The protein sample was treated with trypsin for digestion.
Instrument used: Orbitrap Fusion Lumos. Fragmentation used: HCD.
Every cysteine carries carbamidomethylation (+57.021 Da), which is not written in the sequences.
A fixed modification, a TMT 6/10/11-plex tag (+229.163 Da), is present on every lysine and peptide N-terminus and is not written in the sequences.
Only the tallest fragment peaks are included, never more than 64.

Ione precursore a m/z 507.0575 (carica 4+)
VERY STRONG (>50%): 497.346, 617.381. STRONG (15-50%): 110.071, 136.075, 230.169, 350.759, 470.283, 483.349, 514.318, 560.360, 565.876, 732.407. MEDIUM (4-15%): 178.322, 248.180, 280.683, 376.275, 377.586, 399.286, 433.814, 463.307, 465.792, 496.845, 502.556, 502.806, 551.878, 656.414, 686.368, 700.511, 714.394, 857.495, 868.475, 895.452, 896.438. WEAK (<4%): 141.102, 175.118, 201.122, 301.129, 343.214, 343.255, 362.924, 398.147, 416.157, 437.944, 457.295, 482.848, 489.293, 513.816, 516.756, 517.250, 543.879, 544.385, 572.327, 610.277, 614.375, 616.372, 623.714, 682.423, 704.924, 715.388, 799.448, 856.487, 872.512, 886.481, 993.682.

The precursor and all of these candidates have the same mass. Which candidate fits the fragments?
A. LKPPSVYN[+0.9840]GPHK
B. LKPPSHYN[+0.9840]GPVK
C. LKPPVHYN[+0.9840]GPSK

Candidate C, LKPPVHYN[+0.9840]GPSK.

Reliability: almost certain
Fragment matches: y1 376.275, y2 463.307, y3 560.360, y3^2+ 280.683, y4 617.381, y5 732.407, b1 343.255, b2 700.511, b2^2+ 350.759, b3^2+ 399.286, b5 993.682, b5^2+ 497.346, b6^2+ 565.876, b6^3+ 377.586, b8^2+ 704.924, b8^3+ 470.283, b9^3+ 489.293, y5-H2O 714.394, y5-NH3 715.388, prec-H2O^4+ 502.556, prec-NH3^4+ 502.806, int. HY 301.129, int. HYN[+0.9840] 416.157, H immonium 110.071, Y immonium 136.075, whole tag 230.169